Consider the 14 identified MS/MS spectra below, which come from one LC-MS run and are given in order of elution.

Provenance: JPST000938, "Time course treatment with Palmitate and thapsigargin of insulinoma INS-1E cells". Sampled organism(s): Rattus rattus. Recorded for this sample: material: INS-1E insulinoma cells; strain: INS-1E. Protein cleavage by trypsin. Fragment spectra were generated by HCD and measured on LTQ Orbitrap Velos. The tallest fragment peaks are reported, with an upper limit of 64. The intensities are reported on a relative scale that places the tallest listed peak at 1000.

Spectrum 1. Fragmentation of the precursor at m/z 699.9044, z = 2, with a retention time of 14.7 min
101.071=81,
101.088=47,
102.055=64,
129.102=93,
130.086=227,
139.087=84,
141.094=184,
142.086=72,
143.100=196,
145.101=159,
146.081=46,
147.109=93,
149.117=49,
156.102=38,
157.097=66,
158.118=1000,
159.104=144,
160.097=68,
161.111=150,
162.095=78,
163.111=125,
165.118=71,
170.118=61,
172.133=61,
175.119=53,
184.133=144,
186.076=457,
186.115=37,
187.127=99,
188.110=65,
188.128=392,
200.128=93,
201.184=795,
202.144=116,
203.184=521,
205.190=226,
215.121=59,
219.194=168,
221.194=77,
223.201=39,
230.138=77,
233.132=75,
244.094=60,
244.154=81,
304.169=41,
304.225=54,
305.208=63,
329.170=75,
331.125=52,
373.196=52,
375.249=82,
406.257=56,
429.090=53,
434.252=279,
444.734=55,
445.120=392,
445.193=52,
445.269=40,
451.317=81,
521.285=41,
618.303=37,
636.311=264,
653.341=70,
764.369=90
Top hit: [iTRAQ8plex]-ESDQLAK[iTRAQ8plex]
Reliability: 0.90
Alternatives: nothing close
PTMs: an iTRAQ 8-plex tag on the N-terminus and an iTRAQ 8-plex tag on K7; Chemical formula: C46[13C]14H103N15[15N]2O20; Bond coverage: 5 of 6; Protein: Nuclear pore complex protein Nup153 (Nup153, P49791); Residues: 1155-1161
Interpreted peaks: 434.25 b(1) | 636.31 b(3) | 764.37 b(4) | 101.07 imm Q | 451.32 y(1) | 102.06 imm E | 305.21 intact tag | 406.26 a(1) | 521.29 b(2) | 618.30 b(3)-H2O

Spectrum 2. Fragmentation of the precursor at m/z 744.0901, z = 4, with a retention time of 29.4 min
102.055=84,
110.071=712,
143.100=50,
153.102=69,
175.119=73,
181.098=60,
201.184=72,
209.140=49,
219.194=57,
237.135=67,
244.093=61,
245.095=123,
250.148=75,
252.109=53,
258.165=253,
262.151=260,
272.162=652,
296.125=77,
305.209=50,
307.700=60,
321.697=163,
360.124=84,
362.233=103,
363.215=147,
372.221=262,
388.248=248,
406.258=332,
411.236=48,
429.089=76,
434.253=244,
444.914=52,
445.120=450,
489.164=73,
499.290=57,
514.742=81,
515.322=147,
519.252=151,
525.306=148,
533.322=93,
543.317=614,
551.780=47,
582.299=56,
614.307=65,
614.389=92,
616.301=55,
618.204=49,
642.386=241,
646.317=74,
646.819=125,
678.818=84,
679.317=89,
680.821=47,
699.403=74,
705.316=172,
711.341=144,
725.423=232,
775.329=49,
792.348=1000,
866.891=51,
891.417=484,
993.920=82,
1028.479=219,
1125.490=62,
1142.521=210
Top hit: [iTRAQ8plex]-THVTPM[Oxidation]DEEENEVNHVSGEQESR
Reliability: 0.99
Alternatives: nothing close
PTMs: an iTRAQ 8-plex tag on the N-terminus and oxidation on M6; Chemical formula: C113[13C]7H189N36[15N]O49S; Bond coverage: 17 of 22; Protein: WD repeat-containing protein 48 (Wdr48, A6I3Y0); Residues: 477-499
Interpreted peaks: 792.35 y(7) | 110.07 imm H | 272.16 b(2)++ | 543.32 b(2) | 891.42 y(8) | 406.26 b(1) | 372.22 b(4)++ | 262.15 y(2) | 642.39 b(3) | 725.42 b(4)-H2O | 1028.48 y(9) | 1142.52 y(10) | 705.32 y(6) | 321.70 b(3)++ | 519.25 y(4) | 525.31 b(2)-H2O | 363.22 b(4)-H2O++ | 515.32 a(2) | 245.10 PM[Oxidation] internal | 614.39 a(3) | 102.06 imm E | 360.12 PM[Oxidation]D internal | 993.92 y(17)++ | 514.74 y(9)++ | 489.16 PM[Oxidation]DE internal | 175.12 y(1) | 237.14 HV internal | 1125.49 y(10)-NH3 | 244.09 EN internal | 616.30 b(8)++ | 252.11 NH internal | 866.89 b(12)++ | 305.21 intact tag | 618.20 PM[Oxidation]DEE internal | 209.14 HV-CO internal | 775.33 y(7)-NH3 | 680.82 b(9)++ | 551.78 b(7)++

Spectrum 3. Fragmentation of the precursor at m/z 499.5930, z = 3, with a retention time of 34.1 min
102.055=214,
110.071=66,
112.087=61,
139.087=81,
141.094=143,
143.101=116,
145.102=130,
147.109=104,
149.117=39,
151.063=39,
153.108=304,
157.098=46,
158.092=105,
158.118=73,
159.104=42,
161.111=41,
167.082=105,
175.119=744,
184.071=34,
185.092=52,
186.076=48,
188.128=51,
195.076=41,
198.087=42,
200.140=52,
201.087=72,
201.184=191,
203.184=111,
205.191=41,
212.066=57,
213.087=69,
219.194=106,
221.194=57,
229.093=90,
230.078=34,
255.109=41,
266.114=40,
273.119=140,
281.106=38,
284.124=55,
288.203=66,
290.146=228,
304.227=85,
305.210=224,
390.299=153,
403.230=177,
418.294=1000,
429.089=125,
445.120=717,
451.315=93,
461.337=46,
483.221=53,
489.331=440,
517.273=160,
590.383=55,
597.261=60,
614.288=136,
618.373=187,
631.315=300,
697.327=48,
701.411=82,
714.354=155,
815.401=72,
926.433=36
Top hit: [iTRAQ8plex]-LAETM[Oxidation]NNIDR
Reliability: 0.99
Alternatives: nothing close
PTMs: an iTRAQ 8-plex tag on the N-terminus and oxidation on M5; Chemical formula: C54[13C]7H105N18[15N]O22S; Bond coverage: 8 of 9; Protein: Formin-binding protein 1-like (Fnbp1l, Q2HWF0); Residues: 451-460
Interpreted peaks: 418.29 b(1) | 175.12 y(1) | 489.33 b(2) | 631.32 y(5) | 290.15 y(2) | 305.21 intact tag | 102.06 imm E | 618.37 b(3) | 403.23 y(3) | 517.27 y(4) | 714.35 y(6)-CH4SO | 390.30 a(1) | 273.12 y(2)-NH3 | 614.29 y(5)-NH3 | 158.09 y(1)-NH3 | 229.09 NN internal | 701.41 b(4)-H2O | 201.09 AE internal | 815.40 y(7)-CH4SO | 112.09 imm R-NH3 | 590.38 a(3) | 461.34 a(2)

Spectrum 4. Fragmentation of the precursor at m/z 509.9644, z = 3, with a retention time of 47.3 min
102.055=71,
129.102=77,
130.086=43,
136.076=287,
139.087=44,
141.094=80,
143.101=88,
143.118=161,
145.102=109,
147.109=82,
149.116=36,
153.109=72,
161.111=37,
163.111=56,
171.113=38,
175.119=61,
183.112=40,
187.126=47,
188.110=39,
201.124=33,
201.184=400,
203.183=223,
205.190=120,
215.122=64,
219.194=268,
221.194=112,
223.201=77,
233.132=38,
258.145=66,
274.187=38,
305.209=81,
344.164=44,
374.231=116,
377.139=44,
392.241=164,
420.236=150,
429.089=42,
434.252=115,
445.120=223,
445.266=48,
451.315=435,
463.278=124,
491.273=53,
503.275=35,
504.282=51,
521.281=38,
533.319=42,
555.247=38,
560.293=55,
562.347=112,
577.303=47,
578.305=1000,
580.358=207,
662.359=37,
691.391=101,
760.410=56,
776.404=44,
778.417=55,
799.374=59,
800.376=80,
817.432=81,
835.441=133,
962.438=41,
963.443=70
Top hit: [iTRAQ8plex]-SADLSGLEK[iTRAQ8plex]
Reliability: 0.99
Alternatives: nothing close
PTMs: an iTRAQ 8-plex tag on the N-terminus and an iTRAQ 8-plex tag on K9; Chemical formula: C52[13C]14H114N16[15N]2O22; Bond coverage: 8 of 8; Protein: Laminin subunit beta 3 (Lamb3, A0ABK0LR79); Residues: 1184-1192
Interpreted peaks: 578.31 b(3) | 451.32 y(1) | 580.36 y(2) | 392.24 b(1) | 835.44 b(6) | 463.28 b(2) | 562.35 y(2)-H2O | 691.39 b(4) | 817.43 b(6)-H2O | 305.21 intact tag | 102.06 imm E | 258.15 LSG internal | 760.41 b(5)-H2O | 778.42 b(5) | 560.29 b(3)-H2O | 504.28 prec-NH3+++ | 445.27 b(2)-H2O

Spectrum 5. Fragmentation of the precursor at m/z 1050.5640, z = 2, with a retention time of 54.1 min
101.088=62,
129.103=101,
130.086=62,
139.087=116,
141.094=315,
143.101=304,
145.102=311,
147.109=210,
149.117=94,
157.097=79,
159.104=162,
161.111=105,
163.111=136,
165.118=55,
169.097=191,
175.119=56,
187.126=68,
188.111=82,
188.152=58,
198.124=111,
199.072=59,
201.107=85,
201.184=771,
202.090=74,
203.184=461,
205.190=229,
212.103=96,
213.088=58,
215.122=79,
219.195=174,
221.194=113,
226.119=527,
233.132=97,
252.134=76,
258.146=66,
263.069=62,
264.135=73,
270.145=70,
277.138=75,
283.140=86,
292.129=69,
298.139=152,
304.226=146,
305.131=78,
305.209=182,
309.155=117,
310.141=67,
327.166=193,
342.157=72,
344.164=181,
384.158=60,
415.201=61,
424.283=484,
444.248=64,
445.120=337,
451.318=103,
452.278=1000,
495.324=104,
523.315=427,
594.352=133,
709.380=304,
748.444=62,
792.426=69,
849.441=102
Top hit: [iTRAQ8plex]-FAADM[Oxidation]GIPQTPAEK[iTRAQ8plex]
Reliability: 0.90
Alternatives: nothing close
PTMs: an iTRAQ 8-plex tag on the N-terminus, oxidation on M5 and an iTRAQ 8-plex tag on K14; Chemical formula: C79[13C]14H150N22[15N]2O28S; Bond coverage: 6 of 13; Protein: Isoaspartyl peptidase/L-asparaginase (Asrgl1, Q8VI04); Residues: 148-161
Interpreted peaks: 452.28 b(1) | 424.28 a(1) | 523.32 b(2) | 709.38 b(4) | 327.17 PQT internal | 305.21 intact tag | 298.14 PAE internal | 594.35 b(3) | 309.16 PQT-H2O internal | 495.32 a(2) | 451.32 y(1) | 849.44 b(6)-CH4SO | 252.13 TPA-H2O internal | 270.15 TPA internal | 792.43 b(5)-CH4SO | 748.44 y(4) | 415.20 M[Oxidation]GIP internal

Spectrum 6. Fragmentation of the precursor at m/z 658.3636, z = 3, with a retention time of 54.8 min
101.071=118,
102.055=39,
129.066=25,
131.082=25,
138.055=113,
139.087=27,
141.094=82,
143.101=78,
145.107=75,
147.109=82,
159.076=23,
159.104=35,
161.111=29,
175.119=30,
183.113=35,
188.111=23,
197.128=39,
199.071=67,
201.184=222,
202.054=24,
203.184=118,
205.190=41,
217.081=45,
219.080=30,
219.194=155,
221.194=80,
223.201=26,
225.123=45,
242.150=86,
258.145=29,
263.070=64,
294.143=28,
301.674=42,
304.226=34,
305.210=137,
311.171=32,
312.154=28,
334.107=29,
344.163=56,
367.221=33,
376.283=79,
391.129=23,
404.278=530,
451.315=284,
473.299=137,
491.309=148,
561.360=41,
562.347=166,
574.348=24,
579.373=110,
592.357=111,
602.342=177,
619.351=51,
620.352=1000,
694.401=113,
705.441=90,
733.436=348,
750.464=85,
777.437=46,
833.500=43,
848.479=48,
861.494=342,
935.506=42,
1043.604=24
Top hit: [iTRAQ8plex]-VSELQLSAM[Oxidation]DQK[iTRAQ8plex]
Reliability: 0.99
Alternatives: nothing close
PTMs: an iTRAQ 8-plex tag on the N-terminus, oxidation on M9 and an iTRAQ 8-plex tag on K12; Chemical formula: C70[13C]14H145N21[15N]2O28S; Bond coverage: 8 of 11
Interpreted peaks: 620.35 b(3) | 404.28 b(1) | 733.44 b(4) | 861.49 b(5) | 451.32 y(1) | 602.34 b(3)-H2O | 562.35 y(2)-NH3 | 491.31 b(2) | 305.21 intact tag | 473.30 b(2)-H2O | 101.07 imm Q | 694.40 y(3) | 592.36 a(3) | 579.37 y(2) | 705.44 a(4) | 242.15 LQ internal | 376.28 a(1) | 199.07 SE-H2O internal | 263.07 M[Oxidation]D internal | 848.48 y(5)-CH4SO | 777.44 y(4)-CH4SO | 217.08 SE internal | 833.50 a(5) | 935.51 y(6)-CH4SO | 561.36 y(2)-H2O | 102.06 imm E | 219.08 AM[Oxidation] internal | 334.11 AM[Oxidation]D internal | 131.08 SA-CO internal | 1043.60 b(7)-H2O | 159.08 SA internal | 391.13 M[Oxidation]DQ internal

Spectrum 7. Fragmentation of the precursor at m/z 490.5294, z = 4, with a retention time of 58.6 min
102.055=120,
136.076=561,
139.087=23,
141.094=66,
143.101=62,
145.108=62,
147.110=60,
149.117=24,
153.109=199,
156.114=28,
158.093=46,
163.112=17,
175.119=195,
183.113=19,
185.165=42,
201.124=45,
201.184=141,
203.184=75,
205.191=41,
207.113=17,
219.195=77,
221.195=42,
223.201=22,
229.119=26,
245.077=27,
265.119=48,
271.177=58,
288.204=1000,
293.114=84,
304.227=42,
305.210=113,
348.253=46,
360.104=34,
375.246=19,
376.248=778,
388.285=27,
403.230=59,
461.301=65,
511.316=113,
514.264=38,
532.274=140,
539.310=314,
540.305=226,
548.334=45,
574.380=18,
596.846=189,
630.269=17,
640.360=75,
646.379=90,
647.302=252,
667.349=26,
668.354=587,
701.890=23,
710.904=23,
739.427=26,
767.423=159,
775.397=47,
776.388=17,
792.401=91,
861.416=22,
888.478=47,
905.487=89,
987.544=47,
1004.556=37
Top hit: [iTRAQ8plex]-AYEVLK[iTRAQ8plex]DEDLR
Reliability: 0.99
Alternatives: nothing close
PTMs: an iTRAQ 8-plex tag on the N-terminus and an iTRAQ 8-plex tag on K6; Chemical formula: C73[13C]14H143N21[15N]2O27; Bond coverage: 10 of 10; Protein: DnaJ homolog subfamily C member 10 (Dnajc10, Q498R3); Residues: 83-93
Interpreted peaks: 288.20 y(2) | 376.25 b(1) | 668.35 b(3) | 136.08 imm Y | 539.31 b(2) | 647.30 y(5) | 540.31 y(6)++ | 175.12 y(1) | 596.85 y(7)++ | 767.42 b(4) | 532.27 y(4) | 102.06 imm E | 511.32 a(2) | 305.21 intact tag | 792.40 K[iTRAQ8plex]DED internal | 646.38 y(8)++ | 293.11 YE internal | 640.36 a(3) | 403.23 y(3) | 271.18 y(2)-NH3 | 265.12 YE-CO internal | 158.09 y(1)-NH3 | 348.25 a(1) | 201.12 EV-CO internal | 548.33 K[iTRAQ8plex]D internal | 514.26 y(4)-H2O | 360.10 DED internal | 245.08 DE internal | 739.43 a(4) | 229.12 EV internal | 710.90 y(9)++ | 701.89 y(9)-H2O++ | 630.27 y(5)-NH3

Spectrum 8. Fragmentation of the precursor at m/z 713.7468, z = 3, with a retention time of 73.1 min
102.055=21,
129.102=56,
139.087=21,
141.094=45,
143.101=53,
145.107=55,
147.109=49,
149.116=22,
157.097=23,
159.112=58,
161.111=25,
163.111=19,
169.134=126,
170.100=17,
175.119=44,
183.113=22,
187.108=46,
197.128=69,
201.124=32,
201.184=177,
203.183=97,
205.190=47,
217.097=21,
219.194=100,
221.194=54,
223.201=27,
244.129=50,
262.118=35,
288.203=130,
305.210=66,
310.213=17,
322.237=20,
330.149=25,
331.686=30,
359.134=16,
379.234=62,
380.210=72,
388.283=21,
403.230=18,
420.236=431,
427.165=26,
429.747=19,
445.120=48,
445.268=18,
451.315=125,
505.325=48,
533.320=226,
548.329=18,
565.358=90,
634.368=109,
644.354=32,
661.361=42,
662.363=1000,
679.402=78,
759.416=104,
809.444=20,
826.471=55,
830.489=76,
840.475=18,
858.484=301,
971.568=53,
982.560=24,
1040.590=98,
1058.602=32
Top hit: [iTRAQ8plex]-DLEPVLSVGVFNNK[iTRAQ8plex]
Reliability: 0.99
Alternatives: nothing close
PTMs: an iTRAQ 8-plex tag on the N-terminus and an iTRAQ 8-plex tag on K14; Chemical formula: C83[13C]14H159N23[15N]2O28; Bond coverage: 12 of 13; Protein: Torsin (Tor1b, A6JU10); Residues: 242-255
Interpreted peaks: 662.36 b(3) | 420.24 b(1) | 858.48 b(5) | 533.32 b(2) | 169.13 PV-CO internal | 451.32 y(1) | 634.37 a(3) | 759.42 b(4) | 1040.59 b(7)-H2O | 565.36 y(2) | 679.40 y(3) | 830.49 a(5) | 197.13 PV internal | 305.21 intact tag | 159.11 SV-CO internal | 129.10 VG-CO internal | 826.47 y(4) | 971.57 b(6) | 244.13 SVG internal | 505.33 a(2) | 187.11 SV internal | 262.12 FN internal | 1058.60 b(7) | 201.12 LS internal | 644.35 b(3)-H2O | 982.56 y(6) | 157.10 VG internal | 183.11 LS-H2O internal | 102.06 imm E | 809.44 y(4)-NH3 | 403.23 VGVF internal | 840.48 b(5)-H2O | 548.33 y(2)-NH3 | 310.21 PVL internal

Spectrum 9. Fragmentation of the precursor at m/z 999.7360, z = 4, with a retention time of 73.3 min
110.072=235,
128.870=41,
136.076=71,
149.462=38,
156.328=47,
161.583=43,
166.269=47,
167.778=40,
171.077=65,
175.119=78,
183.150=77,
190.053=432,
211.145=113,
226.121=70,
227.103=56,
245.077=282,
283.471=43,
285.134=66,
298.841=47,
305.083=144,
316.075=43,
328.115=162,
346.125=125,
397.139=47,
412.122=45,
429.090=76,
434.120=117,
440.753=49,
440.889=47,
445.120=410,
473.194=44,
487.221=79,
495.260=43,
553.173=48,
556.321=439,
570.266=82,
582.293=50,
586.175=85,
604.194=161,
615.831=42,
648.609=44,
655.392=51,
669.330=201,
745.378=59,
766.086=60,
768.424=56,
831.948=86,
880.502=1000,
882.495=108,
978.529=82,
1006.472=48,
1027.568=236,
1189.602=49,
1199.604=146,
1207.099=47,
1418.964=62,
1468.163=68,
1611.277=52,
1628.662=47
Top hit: [Acetyl]-M[Oxidation]DETSPLVSPERAQPPEYTFPSVSGAHFPQVPGGAVR
Reliability: 0.90
Alternatives: nothing close
PTMs: acetylation on the N-terminus and oxidation on M1; Chemical formula: C177H267N47O57S; Bond coverage: 9 of 36; Protein: Phosphatidylinositol 4-kinase type 2-alpha (Pi4k2a, Q99M64); Residues: 1-37
Interpreted peaks: 880.50 y(9) | 556.32 y(6) | 190.05 b(1) | 245.08 DE internal | 1027.57 y(10) | 110.07 imm H | 328.12 DET-H2O internal | 604.19 b(5)-H2O | 305.08 b(2) | 346.13 DET internal | 434.12 b(3) | 211.15 PL internal | 831.95 y(17)++ | 487.22 PPEY internal | 175.12 y(1) | 183.15 PL-CO internal | 136.08 imm Y | 226.12 QP internal | 285.13 HF internal | 227.10 PE internal | 655.39 y(7) | 582.29 PERAQ internal | 440.75 y(9)++

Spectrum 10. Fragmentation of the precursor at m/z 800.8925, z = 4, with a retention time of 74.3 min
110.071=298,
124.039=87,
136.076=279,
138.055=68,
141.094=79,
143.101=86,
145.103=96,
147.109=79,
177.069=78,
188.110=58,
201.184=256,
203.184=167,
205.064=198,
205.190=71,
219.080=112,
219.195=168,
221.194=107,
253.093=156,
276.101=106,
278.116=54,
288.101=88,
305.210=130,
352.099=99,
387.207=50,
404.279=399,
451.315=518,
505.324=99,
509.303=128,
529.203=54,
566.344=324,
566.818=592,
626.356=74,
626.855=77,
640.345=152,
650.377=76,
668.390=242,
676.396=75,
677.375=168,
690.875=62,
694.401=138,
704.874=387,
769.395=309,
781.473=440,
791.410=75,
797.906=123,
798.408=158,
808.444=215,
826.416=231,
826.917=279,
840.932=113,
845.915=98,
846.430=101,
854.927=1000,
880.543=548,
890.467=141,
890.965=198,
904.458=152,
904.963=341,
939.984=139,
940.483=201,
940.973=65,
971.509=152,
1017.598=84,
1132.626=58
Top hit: [iTRAQ8plex]-VTYLVHDFEEGGGVAM[Oxidation]GM[Oxidation]YNQDK[iTRAQ8plex]
Reliability: 0.99
Alternatives: nothing close
PTMs: an iTRAQ 8-plex tag on the N-terminus, oxidation on M16, oxidation on M18 and an iTRAQ 8-plex tag on K23; Chemical formula: C126[13C]14H214N34[15N]2O45S2; Bond coverage: 20 of 22
Interpreted peaks: 854.93 b(13)++ | 566.82 b(7)++ | 880.54 b(5) | 451.32 y(1) | 781.47 b(4) | 404.28 b(1) | 704.87 b(9)++ | 566.34 y(2) | 769.40 b(10)++ | 110.07 imm H | 826.92 b(12)++ M+1 | 136.08 imm Y | 668.39 b(3) | 826.42 b(12)++ | 808.44 y(4) | 940.48 b(15)++ M+1 | 205.06 M[Oxidation]G internal | 677.38 y(3)-NH3 | 798.41 b(11)++ M+1 | 253.09 HD internal | 904.46 b(14)++ | 640.35 b(8)++ | 971.51 y(5) | 939.98 b(15)++ | 694.40 y(3) | 305.21 intact tag | 509.30 b(6)++ | 797.91 b(11)++ | 219.08 AM[Oxidation] internal | 276.10 AM[Oxidation]G internal | 846.43 b(13)-H2O++ M+1 | 352.10 M[Oxidation]GM[Oxidation] internal | 505.32 b(2) | 845.92 b(13)-H2O++ | 1017.60 b(6) | 177.07 M[Oxidation]G-CO internal | 650.38 b(3)-H2O | 676.40 y(3)-H2O | 791.41 y(4)-NH3 | 940.97 b(15)++ M+2 | 1132.63 b(7) | 278.12 YN internal | 529.20 HDFE internal

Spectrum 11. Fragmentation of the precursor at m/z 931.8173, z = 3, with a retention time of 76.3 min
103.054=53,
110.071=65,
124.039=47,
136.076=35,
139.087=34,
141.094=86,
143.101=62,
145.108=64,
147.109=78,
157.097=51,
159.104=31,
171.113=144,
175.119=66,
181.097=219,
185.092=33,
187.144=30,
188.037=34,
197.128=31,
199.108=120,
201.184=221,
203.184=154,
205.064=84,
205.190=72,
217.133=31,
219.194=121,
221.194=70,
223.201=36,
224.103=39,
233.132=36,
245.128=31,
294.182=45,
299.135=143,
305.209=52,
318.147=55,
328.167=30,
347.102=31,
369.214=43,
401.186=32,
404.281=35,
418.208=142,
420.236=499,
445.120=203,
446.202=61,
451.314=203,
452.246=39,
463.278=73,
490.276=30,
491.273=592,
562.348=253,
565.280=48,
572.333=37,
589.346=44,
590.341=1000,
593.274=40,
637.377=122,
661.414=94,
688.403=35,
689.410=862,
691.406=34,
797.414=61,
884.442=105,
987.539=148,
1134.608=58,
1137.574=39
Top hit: [iTRAQ8plex]-DAVVPSGGFFPTIGM[Oxidation]LSC[Carbamidomethyl]GEK[iTRAQ8plex]
Reliability: 0.99
Alternatives: nothing close
PTMs: an iTRAQ 8-plex tag on the N-terminus, oxidation on M15, carbamidomethylation on C18 and an iTRAQ 8-plex tag on K21; Chemical formula: C110[13C]14H197N29[15N]2O37S2; Bond coverage: 10 of 20
Interpreted peaks: 590.34 b(3) | 689.41 b(4) | 491.27 b(2) | 420.24 b(1) | 562.35 a(3) | 181.10 PT-H2O internal | 451.31 y(1) | 987.54 b(8) | 171.11 AV internal | 299.14 PSGG internal | 637.38 y(3) | 199.11 PT internal | 884.44 y(5) | 661.41 a(4) | 205.06 GM[Oxidation] internal | 463.28 a(2) | 797.41 y(4) | 446.20 PSGGF internal | 1134.61 b(9) | 318.15 IGM[Oxidation] internal | 305.21 intact tag | 157.10 PS-CO internal | 369.21 PTIG internal | 593.27 PSGGFF internal | 1137.57 y(8)-CH4SO | 572.33 b(3)-H2O | 185.09 PS internal | 245.13 FP internal | 197.13 VP internal | 347.10 C[Carbamidomethyl]GE internal | 217.13 FP-CO internal

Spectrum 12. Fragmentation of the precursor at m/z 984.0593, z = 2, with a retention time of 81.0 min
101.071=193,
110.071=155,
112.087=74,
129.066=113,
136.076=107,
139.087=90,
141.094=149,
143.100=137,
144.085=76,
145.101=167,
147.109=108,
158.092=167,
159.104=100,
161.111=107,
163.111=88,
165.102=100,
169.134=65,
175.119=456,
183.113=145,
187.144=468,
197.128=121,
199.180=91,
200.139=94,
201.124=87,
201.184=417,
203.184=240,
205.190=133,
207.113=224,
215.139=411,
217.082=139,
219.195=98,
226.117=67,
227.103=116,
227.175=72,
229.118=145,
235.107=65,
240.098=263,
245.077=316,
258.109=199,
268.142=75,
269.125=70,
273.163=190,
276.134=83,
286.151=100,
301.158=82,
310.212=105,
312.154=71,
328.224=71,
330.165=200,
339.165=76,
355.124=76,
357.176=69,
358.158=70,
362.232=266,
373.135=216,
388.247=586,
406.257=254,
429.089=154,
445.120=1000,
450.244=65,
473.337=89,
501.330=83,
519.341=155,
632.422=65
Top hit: [iTRAQ8plex]-TLLTLDEQVLSFQR
Reliability: 0.90
Alternatives: nothing close
PTMs: an iTRAQ 8-plex tag on the N-terminus; Chemical formula: C81[13C]7H147N22[15N]O27; Bond coverage: 5 of 13; Protein: Signal-induced proliferation-associated protein 1 (Sipa1, Q6I7S1); Residues: 318-331
Interpreted peaks: 175.12 y(1) | 406.26 b(1) | 101.07 imm Q | 158.09 y(1)-NH3 | 519.34 b(2) | 286.15 y(2)-NH3 | 501.33 b(2)-H2O | 112.09 imm R-NH3 | 450.24 y(3) | 632.42 b(3)

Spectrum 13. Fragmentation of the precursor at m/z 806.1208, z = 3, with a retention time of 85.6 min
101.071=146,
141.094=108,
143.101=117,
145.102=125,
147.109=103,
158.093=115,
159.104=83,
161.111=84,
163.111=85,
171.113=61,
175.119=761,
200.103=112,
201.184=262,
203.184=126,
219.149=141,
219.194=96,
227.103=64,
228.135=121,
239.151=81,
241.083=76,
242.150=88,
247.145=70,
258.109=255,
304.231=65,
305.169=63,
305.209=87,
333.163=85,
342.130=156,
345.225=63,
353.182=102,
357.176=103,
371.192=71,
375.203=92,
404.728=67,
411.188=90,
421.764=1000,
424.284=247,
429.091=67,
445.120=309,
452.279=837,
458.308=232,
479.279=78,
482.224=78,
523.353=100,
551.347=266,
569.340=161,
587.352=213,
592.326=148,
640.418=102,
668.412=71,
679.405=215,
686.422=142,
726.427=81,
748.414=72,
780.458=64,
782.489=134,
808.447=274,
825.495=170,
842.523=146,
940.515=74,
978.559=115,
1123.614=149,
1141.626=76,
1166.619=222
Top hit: [iTRAQ8plex]-FVQELGAALPEDVRELAVR
Reliability: 0.99
Alternatives: nothing close
PTMs: an iTRAQ 8-plex tag on the N-terminus; Chemical formula: C101[13C]7H178N29[15N]O32; Bond coverage: 13 of 18
Interpreted peaks: 421.76 y(7)++ | 452.28 b(1) | 175.12 y(1) | 808.45 b(4) | 551.35 b(2) | 258.11 QE internal | 424.28 a(1) | 458.31 y(4) | 1166.62 y(10)-NH3 | 679.41 b(3) | 587.35 y(5) | 825.50 y(7)-NH3 | 569.34 y(5)-H2O | 342.13 PED internal | 592.33 y(10)++ | 101.07 imm Q | 842.52 y(7) | 228.14 VQ internal | 978.56 b(6) | 158.09 y(1)-NH3 | 200.10 GAA internal | 357.18 VQE internal | 353.18 QEL-H2O internal | 523.35 a(2) | 242.15 LGA internal | 305.21 intact tag | 726.43 y(6)-NH3 | 479.28 y(8)++ | 940.52 y(8)-NH3 | 748.41 y(14)++ | 371.19 QEL internal | 780.46 a(4) | 227.10 PE internal | 345.23 y(3) | 171.11 LG internal

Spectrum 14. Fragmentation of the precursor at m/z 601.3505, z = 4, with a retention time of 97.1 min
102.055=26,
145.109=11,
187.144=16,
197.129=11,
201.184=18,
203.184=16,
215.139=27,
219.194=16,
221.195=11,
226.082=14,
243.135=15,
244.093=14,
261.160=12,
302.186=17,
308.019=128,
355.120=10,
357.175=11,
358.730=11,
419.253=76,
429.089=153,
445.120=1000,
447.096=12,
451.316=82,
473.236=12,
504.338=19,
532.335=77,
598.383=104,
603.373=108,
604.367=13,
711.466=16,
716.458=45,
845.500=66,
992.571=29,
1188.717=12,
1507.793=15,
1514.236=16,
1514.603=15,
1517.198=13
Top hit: [iTRAQ8plex]-NIAIEFLTLENEIFK[iTRAQ8plex]
Reliability: 0.99
Alternatives: nothing close
PTMs: an iTRAQ 8-plex tag on the N-terminus and an iTRAQ 8-plex tag on K15; Chemical formula: C98[13C]14H180N24[15N]2O31; Bond coverage: 9 of 14
Interpreted peaks: 603.37 b(3) | 598.38 y(2) | 451.32 y(1) | 532.34 b(2) | 419.25 b(1) | 845.50 b(5) | 716.46 b(4) | 992.57 b(6) | 102.06 imm E | 504.34 a(2) | 711.47 y(3) | 604.37 b(3) M+1 | 357.18 LEN internal